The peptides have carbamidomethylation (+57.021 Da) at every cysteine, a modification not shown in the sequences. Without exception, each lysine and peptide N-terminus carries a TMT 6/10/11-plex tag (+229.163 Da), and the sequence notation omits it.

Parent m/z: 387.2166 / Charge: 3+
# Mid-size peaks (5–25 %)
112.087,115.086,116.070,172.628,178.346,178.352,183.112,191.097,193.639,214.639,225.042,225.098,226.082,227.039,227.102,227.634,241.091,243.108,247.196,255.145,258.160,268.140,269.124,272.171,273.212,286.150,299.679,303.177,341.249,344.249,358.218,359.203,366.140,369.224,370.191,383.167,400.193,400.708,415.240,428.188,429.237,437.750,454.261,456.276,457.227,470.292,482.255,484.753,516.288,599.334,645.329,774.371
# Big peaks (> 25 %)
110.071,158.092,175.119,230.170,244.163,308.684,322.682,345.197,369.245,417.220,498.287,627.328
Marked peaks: 175.119 = y1; 303.177 = y2; 417.220 = y3; 516.288 = y4; 645.329 = y5; 774.371 = y6; 193.639 = b1++; 258.160 = b2++; 322.682 = b3++; 429.237 = b5++; 158.092 = y1-NH3; 286.150 = y2-NH3; 400.193 = y3-NH3; 498.287 = b2-NH3; 627.328 = b3-NH3; 484.753 = b6-NH3++; 243.108 = internal-NQ; 112.087 = imm R-NH3; 230.170 = intact tag
Match: REEVNQR
ID confidence: 0.99
Molecular formula: C44[13C]4H83N16[15N]O16
Precursor mass error: -2.5 ppm
Explained intensity: 47%
Bond coverage: 6 of 6
Observed mass: 1158.628 Da

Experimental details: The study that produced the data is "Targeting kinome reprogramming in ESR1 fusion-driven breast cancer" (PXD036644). The study covers Homo sapiens and Mus musculus. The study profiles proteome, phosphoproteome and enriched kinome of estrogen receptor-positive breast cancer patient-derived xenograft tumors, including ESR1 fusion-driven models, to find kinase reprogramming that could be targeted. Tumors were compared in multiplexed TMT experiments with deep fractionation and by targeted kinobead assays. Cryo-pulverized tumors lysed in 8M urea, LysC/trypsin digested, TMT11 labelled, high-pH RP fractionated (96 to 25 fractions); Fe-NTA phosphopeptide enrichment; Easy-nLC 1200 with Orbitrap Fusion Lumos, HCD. Enzyme used for proteolysis: trypsin. Precursors were fragmented using HCD.